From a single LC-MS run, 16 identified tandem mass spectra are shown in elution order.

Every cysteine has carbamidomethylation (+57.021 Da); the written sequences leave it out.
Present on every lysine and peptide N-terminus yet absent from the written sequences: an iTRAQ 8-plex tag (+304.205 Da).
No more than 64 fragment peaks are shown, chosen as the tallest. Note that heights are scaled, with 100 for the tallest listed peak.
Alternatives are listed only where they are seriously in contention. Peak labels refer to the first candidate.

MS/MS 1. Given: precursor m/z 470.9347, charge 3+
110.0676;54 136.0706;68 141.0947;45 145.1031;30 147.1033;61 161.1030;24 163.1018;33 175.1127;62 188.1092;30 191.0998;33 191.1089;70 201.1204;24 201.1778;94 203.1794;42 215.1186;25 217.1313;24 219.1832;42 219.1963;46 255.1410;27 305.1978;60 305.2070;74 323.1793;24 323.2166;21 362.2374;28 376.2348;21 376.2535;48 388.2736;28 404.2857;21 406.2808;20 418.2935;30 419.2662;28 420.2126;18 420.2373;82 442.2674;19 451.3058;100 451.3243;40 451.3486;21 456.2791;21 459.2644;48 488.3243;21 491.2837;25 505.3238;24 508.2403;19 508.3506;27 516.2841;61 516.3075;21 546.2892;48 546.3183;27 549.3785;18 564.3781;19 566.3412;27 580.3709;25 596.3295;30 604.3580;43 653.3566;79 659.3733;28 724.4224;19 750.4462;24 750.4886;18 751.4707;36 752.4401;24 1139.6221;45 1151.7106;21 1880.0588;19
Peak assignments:
376.2535,b(1)
459.2644,y(5)
546.2892,y(6)
596.3295,b(3)
653.3566,b(4)
659.3733,y(7)
Possible identities:
- AYGGVLSGGAVR, 0.90
Matched intensity: 12%; Measured neutral mass: 1409.782 Da

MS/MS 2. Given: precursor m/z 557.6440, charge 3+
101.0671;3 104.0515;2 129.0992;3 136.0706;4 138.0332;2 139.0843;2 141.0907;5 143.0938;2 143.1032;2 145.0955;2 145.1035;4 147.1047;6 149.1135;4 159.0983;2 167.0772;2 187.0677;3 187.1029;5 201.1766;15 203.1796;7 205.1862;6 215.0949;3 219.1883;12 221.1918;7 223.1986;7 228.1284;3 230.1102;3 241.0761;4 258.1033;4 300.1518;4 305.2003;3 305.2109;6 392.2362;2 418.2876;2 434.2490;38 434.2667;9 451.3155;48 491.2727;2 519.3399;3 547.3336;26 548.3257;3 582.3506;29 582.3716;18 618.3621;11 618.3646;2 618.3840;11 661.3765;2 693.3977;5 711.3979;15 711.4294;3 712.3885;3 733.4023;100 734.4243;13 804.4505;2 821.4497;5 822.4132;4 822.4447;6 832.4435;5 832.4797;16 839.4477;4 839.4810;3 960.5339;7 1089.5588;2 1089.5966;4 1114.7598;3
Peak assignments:
104.0515,Imm-M
300.1518,internal IAD
305.2109,intact tag
434.2490,b(1)
451.3155,y(1)
519.3399,a(2)
547.3336,b(2)
582.3506,y(2)
618.3840,b(3)
693.3977,y(3)-H2O
711.3979,y(3)
733.4023,b(4)
821.4497,y(4)-H2O
822.4447,y(4)-NH3
832.4797,b(5)
839.4477,y(4)
960.5339,b(6)
1089.5588,b(7)
Possible identities:
- EIADVQEMK, 0.99
Matched intensity: 60%; Protein match: ATP synthase subunit d, mitochondrial (Ahy_A09g041504, A0A444XT34); Species: Arachis hypogaea; Measured neutral mass: 1669.910 Da

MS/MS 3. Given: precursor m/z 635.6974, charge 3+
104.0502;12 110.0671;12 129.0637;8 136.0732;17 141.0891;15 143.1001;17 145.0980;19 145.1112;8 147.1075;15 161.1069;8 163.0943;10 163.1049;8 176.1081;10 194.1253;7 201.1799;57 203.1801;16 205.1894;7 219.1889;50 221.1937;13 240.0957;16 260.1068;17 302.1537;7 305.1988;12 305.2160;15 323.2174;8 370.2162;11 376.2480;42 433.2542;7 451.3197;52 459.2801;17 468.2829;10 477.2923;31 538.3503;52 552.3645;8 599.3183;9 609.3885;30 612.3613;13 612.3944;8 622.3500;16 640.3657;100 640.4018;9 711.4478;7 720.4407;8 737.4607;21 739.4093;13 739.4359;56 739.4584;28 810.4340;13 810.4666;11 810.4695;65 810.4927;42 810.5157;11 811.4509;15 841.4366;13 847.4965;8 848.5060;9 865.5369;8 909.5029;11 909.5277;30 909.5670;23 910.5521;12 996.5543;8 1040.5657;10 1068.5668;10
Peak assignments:
104.0502,Imm-M
136.0732,Imm-Y
260.1068,internal MQ
302.1537,internal AVM
305.1988,y(3)^2
376.2480,b(1)
433.2542,y(5)^2
451.3197,y(1)
459.2801,b(2)-H2O
477.2923,b(2)
538.3503,y(2)
609.3885,y(3)
612.3613,a(3)
622.3500,b(3)-H2O
640.3657,b(3)
739.4359,b(4)
810.4666,b(5)
847.4965,y(5)-H2O
909.5277,b(6)
996.5543,y(6)
1040.5657,b(7)
Possible identities:
- ATYVAVMQQASK, 0.99
Matched intensity: 44%; Measured neutral mass: 1904.070 Da

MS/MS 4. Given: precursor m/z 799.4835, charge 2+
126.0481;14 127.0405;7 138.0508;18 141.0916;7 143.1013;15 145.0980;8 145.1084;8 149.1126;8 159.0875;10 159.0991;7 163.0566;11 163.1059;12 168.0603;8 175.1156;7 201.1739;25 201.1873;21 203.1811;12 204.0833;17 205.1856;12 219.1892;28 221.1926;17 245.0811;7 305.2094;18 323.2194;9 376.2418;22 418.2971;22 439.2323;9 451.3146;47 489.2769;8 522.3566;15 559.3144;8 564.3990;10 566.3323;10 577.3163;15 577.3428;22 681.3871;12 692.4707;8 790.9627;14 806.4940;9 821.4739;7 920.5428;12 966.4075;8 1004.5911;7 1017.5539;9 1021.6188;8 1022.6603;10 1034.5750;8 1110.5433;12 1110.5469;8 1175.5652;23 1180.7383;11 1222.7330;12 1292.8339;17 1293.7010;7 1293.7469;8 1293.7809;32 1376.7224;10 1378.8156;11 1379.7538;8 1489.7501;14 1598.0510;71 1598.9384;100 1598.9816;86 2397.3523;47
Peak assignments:
305.2094,intact tag
376.2418,b(1)
451.3146,y(1)
559.3144,b(3)-H2O
564.3990,y(2)
577.3163,b(3)
790.9627,precursor-NH3^2
1004.5911,y(6)-NH3
1021.6188,y(6)
1034.5750,b(7)
1222.7330,y(8)
Possible identities:
- ASNPFVNLK, 0.90
Matched intensity: 16%; Protein match: UDP-arabinopyranose mutase (Ahy_A05g024137, A0A445D5H5); Species: Arachis hypogaea; Measured neutral mass: 1596.952 Da

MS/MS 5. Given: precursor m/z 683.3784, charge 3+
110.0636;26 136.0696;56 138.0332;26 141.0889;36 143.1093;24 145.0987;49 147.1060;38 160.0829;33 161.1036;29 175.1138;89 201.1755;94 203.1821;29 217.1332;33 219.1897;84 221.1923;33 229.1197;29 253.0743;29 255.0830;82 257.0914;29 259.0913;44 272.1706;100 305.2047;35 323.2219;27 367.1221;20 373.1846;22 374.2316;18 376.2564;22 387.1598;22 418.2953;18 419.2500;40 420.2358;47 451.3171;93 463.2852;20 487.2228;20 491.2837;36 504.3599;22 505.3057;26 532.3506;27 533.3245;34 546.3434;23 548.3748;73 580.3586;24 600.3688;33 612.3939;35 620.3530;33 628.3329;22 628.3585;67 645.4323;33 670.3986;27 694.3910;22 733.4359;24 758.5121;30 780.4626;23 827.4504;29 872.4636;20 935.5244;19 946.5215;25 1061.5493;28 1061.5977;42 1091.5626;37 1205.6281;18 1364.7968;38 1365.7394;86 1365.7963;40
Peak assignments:
451.3171,y(1)
491.2837,b(1)
548.3748,y(2)
628.3585,b(2)
872.4636,b(4)
935.5244,y(6)
Possible identities:
- WHPFQLDSNAPK, 0.90
Matched intensity: 13%; Measured neutral mass: 2047.113 Da

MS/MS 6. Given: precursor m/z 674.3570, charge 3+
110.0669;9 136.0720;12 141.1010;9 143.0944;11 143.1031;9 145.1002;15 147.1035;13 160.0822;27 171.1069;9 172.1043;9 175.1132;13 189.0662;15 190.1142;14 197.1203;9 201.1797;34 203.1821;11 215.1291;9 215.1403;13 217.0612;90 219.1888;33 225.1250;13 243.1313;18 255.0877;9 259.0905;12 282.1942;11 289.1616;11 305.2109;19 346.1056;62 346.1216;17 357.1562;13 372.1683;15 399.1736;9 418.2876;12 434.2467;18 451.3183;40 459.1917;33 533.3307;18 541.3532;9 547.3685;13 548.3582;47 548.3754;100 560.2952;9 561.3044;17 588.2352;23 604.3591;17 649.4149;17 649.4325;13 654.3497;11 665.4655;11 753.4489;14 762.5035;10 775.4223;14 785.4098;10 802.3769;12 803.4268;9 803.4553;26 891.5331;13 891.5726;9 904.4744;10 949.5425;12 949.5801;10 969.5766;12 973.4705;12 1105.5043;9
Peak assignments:
215.1291,y(4)-NH3^2
305.2109,intact tag
434.2467,b(1)
533.3307,b(2)
561.3044,y(5)
604.3591,b(3)
775.4223,b(5)
785.4098,y(7)-H2O
803.4268,y(7)
904.4744,b(6)
Possible identities:
- EVAGNENSLEIDSLAR, 0.90
Matched intensity: 12%; Measured neutral mass: 2020.049 Da

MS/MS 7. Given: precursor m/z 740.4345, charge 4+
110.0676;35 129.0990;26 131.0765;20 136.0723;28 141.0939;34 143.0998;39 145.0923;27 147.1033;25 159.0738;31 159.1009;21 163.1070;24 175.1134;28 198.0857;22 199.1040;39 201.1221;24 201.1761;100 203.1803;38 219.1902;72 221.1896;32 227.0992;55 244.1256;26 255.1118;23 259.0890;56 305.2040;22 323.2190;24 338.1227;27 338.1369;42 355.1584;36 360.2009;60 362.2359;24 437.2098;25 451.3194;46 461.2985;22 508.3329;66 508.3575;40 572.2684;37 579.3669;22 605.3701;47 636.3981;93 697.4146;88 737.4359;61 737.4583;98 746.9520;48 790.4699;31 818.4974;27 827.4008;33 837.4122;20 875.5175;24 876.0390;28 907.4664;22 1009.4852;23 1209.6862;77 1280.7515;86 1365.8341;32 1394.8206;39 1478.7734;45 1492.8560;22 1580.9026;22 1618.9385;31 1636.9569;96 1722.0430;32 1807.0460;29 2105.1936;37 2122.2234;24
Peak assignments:
362.2359,b(1)
451.3194,y(1)
508.3329,y(2)
579.3669,y(3)
636.3981,y(4)
697.4146,b(9)^2
737.4359,y(5)
746.9520,b(10)^2
790.4699,b(11)^2
818.4974,y(6)-H2O
875.5175,b(13)^2
1209.6862,b(7)
1280.7515,b(8)
1618.9385,b(12)-H2O
1636.9569,b(12)
1807.0460,b(14)
2105.1936,b(18)-H2O
Possible identities:
- GSGGKVDALVSGIGTGGTVTGAGK, 0.99
Matched intensity: 35%; Measured neutral mass: 2957.709 Da

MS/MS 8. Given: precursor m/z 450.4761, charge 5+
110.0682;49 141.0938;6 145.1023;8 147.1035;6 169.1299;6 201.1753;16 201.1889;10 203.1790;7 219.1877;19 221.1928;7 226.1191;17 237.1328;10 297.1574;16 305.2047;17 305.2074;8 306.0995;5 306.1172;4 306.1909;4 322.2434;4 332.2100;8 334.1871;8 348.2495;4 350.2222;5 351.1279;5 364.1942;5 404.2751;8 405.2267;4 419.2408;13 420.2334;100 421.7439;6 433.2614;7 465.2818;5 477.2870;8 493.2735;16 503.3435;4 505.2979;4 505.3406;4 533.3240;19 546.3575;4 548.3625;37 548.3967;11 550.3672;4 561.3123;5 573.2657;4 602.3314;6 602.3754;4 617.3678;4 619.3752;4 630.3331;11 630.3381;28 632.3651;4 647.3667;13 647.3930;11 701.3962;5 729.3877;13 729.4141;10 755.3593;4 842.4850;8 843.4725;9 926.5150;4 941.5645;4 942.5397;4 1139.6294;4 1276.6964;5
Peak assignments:
297.1574,internal PQA
334.1871,internal PVH
405.2267,internal APVH
420.2334,b(1)
493.2735,internal PQAPV
533.3240,b(2)
548.3625,y(2)
619.3752,a(3)
630.3331,internal PQAPVH
630.3381,b(3)-NH3
647.3667,b(3)
842.4850,b(13)-NH3^2
1139.6294,b(8)
1276.6964,b(9)
Possible identities:
- DINPQAPVHVLVIPK, 0.90
Matched intensity: 40%; Measured neutral mass: 2247.344 Da

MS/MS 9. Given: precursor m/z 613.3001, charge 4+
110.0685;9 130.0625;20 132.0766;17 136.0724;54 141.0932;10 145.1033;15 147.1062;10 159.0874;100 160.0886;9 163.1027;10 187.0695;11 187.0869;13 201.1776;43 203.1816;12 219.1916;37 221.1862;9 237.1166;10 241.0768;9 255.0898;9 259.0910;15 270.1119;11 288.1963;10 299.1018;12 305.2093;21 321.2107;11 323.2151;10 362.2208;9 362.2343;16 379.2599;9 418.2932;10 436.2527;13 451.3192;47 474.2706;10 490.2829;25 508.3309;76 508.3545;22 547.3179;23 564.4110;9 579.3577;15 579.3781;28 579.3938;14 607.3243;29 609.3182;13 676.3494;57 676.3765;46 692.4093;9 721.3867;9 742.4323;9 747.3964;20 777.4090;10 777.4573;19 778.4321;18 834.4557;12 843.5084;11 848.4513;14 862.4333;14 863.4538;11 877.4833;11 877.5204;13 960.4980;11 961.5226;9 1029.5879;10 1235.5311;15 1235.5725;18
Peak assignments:
136.0724,Imm-Y
305.2093,intact tag
362.2343,b(1)
451.3192,y(1)
490.2829,b(2)
508.3309,y(2)
547.3179,b(3)
579.3781,y(3)
676.3494,b(4)
742.4323,y(4)
862.4333,b(5)
1235.5311,b(8)
Possible identities:
- GQGEWEEDWGETYAGK, 0.99
Matched intensity: 32%; Protein match: acylaminoacyl-peptidase (Ahy_B02g060597, A0A445AJ02); Species: Arachis hypogaea; Measured neutral mass: 2449.171 Da

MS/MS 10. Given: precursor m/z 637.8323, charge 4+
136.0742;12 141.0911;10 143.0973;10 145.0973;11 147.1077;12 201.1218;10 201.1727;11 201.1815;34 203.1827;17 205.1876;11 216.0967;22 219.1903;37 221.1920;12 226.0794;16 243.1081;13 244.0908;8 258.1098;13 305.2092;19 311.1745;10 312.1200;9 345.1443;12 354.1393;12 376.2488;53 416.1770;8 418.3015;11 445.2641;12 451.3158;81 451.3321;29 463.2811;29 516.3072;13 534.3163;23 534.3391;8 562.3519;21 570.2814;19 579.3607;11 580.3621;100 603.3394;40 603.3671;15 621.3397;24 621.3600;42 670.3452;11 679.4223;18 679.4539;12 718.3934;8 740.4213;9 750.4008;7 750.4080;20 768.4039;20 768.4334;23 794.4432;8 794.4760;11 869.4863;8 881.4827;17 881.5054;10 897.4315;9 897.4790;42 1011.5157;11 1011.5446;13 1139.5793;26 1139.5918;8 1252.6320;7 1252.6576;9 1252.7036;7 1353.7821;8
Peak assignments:
201.1218,internal LS
216.0967,internal SQ
243.1081,internal NQ
244.0908,internal EN
258.1098,internal QE
376.2488,b(1)
416.1770,internal SQEA
445.2641,b(2)-H2O
451.3158,y(1)
463.2811,b(2)
516.3072,b(3)-H2O
534.3163,b(3)
562.3519,y(2)-H2O
580.3621,y(2)
603.3394,b(4)-H2O
621.3600,b(4)
679.4223,y(3)
740.4213,a(5)
750.4080,b(5)-H2O
768.4334,b(5)
794.4432,y(4)
881.4827,y(5)
897.4790,b(6)
1011.5157,b(7)
1139.5793,b(8)
1252.6576,b(9)
Possible identities:
- ASASFENQLSQEASDVEK, 0.99
Matched intensity: 57%; Protein match: NADPH-protochlorophyllide oxidoreductase (Ahy_A08g040226, A0A445BZ81); Species: Arachis hypogaea; Measured neutral mass: 2547.300 Da

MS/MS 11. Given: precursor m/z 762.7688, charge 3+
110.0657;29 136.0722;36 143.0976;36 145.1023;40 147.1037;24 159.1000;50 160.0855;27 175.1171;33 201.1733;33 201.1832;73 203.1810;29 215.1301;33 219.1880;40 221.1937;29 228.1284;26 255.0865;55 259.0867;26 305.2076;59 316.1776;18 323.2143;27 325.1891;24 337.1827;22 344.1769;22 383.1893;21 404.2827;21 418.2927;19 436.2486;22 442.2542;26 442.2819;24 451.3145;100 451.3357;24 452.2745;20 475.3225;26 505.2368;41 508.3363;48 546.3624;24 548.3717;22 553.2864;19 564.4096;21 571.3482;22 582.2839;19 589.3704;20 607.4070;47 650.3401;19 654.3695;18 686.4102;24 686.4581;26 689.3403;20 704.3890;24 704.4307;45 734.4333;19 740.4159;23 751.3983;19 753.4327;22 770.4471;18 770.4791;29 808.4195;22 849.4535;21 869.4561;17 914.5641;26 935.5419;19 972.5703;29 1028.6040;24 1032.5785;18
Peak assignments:
325.1891,internal PIN
404.2827,b(1)
451.3145,y(1)
475.3225,b(2)
508.3363,y(2)
546.3624,b(3)
607.4070,y(3)
686.4102,b(5)-H2O
704.4307,b(5)
753.4327,y(4)-NH3
770.4791,y(4)
914.5641,b(7)
1028.6040,b(8)
Possible identities:
- VAAASPINLEM[+15.9949]VYVGK, 0.99
Matched intensity: 25%; Protein match: Protein SIEVE ELEMENT OCCLUSION B (Ahy_A06g029900, A0A445CUI0); Species: Arachis hypogaea; Measured neutral mass: 2285.285 Da

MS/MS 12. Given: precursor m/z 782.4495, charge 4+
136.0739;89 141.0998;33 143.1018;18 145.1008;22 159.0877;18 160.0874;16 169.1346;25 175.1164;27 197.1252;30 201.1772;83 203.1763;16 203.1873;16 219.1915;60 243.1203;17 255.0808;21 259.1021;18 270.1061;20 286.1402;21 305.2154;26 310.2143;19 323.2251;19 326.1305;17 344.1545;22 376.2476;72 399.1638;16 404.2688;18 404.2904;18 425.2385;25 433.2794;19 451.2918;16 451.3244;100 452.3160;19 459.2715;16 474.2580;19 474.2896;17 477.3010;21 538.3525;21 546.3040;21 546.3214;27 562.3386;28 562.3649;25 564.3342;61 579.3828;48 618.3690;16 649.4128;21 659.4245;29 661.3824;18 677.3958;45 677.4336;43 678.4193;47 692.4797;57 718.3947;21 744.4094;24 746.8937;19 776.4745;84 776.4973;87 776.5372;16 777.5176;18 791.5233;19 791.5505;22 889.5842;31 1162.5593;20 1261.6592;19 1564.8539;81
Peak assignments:
136.0739,Imm-Y
286.1402,internal IDG
305.2154,intact tag
310.2143,internal PVL
376.2476,b(1)
451.3244,y(1)
477.3010,b(2)
546.3214,b(3)-H2O
562.3649,y(2)-NH3
564.3342,b(3)
579.3828,y(2)
661.3824,y(9)-NH3^2
692.4797,y(3)
776.4745,b(5)
791.5233,y(4)
889.5842,b(6)
Possible identities:
- ATSLVIDGGGGSTTVAPVLDGYVLQK, 0.90
Matched intensity: 36%; Protein match: Actin-related protein 4 (Ahy_A03g014314, A0A445DXG0); Species: Arachis hypogaea; Measured neutral mass: 3125.769 Da

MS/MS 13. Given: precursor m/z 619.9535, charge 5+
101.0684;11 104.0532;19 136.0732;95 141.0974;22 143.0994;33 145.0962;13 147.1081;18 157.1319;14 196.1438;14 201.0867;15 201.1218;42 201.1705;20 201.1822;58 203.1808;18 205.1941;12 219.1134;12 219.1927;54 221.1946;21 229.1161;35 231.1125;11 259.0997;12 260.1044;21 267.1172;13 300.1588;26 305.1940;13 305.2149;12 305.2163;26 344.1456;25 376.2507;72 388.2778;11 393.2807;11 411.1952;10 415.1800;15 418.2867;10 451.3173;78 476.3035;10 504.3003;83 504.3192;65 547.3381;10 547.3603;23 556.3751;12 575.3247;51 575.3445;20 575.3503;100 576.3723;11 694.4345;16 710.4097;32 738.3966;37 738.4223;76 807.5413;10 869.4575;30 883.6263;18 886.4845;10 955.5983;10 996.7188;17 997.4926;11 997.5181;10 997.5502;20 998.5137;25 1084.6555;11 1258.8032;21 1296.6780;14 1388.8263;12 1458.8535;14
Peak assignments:
104.0532,Imm-M
136.0732,Imm-Y
300.1588,internal LAD
305.2149,intact tag
344.1456,internal DLD
376.2507,b(1)
451.3173,y(1)
504.3003,b(2)
547.3603,a(3)
556.3751,y(4)^2
575.3445,b(3)
694.4345,y(6)^2
738.3966,b(4)
869.4575,b(5)
883.6263,y(2)
996.7188,y(3)
997.5181,b(6)
1258.8032,y(5)
1296.6780,b(9)
1458.8535,y(7)
Possible identities:
- AQAYMQLADLDLAEFDIKK, 0.99
Matched intensity: 38%; Protein match: peptidylprolyl isomerase (Ahy_A04g019835, A0A445DGU8); Species: Arachis hypogaea; Measured neutral mass: 3094.731 Da

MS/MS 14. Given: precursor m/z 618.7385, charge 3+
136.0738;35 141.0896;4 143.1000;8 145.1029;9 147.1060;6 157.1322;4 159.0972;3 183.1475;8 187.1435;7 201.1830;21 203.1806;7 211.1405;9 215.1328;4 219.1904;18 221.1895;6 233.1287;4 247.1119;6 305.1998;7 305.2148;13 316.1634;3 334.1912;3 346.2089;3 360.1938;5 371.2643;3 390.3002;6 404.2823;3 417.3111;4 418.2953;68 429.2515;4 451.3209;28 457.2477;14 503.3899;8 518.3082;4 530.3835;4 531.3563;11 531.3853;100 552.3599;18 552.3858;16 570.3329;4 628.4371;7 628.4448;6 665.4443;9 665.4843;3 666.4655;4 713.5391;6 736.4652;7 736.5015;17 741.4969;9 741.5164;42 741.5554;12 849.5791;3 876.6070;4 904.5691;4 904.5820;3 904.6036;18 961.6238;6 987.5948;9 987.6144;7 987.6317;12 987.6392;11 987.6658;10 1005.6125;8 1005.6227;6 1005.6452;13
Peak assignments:
136.0738,Imm-Y
305.2148,intact tag
390.3002,a(1)
418.2953,b(1)
451.3209,y(1)
503.3899,a(2)
531.3853,b(2)
552.3599,y(2)
628.4371,b(3)
665.4443,y(3)
736.5015,y(4)
741.5164,b(4)
849.5791,y(5)
904.5820,b(5)
987.6144,b(6)-H2O
1005.6227,b(6)
Possible identities:
- LLPLYTLALTK, 0.99
Matched intensity: 51%; Measured neutral mass: 1853.194 Da

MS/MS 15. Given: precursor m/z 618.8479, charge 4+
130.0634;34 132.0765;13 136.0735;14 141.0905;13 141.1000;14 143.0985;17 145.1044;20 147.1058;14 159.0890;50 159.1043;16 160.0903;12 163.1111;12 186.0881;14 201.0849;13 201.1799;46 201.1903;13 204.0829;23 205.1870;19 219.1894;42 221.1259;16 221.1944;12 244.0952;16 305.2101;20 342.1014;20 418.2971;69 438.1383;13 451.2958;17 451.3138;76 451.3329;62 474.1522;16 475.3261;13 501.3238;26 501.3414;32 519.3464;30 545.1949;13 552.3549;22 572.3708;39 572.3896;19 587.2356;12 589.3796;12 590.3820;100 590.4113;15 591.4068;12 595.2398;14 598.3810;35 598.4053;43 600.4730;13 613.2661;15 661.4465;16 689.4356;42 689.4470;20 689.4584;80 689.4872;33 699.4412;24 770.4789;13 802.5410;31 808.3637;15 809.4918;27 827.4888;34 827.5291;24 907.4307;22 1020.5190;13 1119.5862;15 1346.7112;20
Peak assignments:
159.0890,Imm-W
160.0903,Imm-W M+1
305.2101,intact tag
418.2971,b(1)
451.3138,y(1)
501.3414,b(2)-H2O
519.3464,b(2)
572.3708,b(3)-H2O
590.3820,b(3)
598.3810,y(2)
689.4470,b(4)
699.4412,y(3)
770.4789,y(4)
802.5410,b(5)
809.4918,y(5)-H2O
827.4888,y(5)
1346.7112,b(10)
Possible identities:
- ITAVLANEDDIWGATFK, 0.99
Matched intensity: 39%; Protein match: DUF3700 domain-containing protein (Ahy_A01g000831, A0A445ELF9); Species: Arachis hypogaea; Measured neutral mass: 2471.362 Da

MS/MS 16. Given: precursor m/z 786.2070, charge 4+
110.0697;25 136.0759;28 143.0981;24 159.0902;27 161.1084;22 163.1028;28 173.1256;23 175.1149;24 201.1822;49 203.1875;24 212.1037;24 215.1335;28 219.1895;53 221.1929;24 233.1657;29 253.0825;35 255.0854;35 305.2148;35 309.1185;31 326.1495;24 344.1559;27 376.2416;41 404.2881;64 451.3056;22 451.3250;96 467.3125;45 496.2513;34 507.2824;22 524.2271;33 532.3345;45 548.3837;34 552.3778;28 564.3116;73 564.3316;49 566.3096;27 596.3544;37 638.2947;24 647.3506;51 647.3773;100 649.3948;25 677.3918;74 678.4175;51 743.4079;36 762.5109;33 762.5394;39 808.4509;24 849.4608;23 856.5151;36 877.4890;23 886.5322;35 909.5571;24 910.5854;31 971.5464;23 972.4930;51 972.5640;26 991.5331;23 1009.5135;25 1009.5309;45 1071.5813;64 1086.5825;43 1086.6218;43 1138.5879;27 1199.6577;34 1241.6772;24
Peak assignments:
110.0697,Imm-H
305.2148,intact tag
326.1495,internal PNN
404.2881,b(1)
451.3250,y(1)
532.3345,b(3)
552.3778,y(2)
647.3773,b(4)
762.5109,y(4)
886.5322,y(15)^2
909.5571,y(5)
972.4930,b(7)
1071.5813,b(8)
Possible identities:
- VGADPNNVVSIILGGGSGAHLFPLTK, 0.90
Matched intensity: 27%; Measured neutral mass: 3140.799 Da

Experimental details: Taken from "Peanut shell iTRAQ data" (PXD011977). Sampled organism(s): Arachis hypogaea. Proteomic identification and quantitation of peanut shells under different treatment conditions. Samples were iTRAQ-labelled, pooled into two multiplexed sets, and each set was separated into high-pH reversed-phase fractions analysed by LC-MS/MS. Experimental condition: run type: fraction series; material: shell; extract: high-pH reversed-phase peptide fraction; itraq channels: mixed treatment conditions. Enzymatic digestion was performed using trypsin. The instrument was TripleTOF 5600.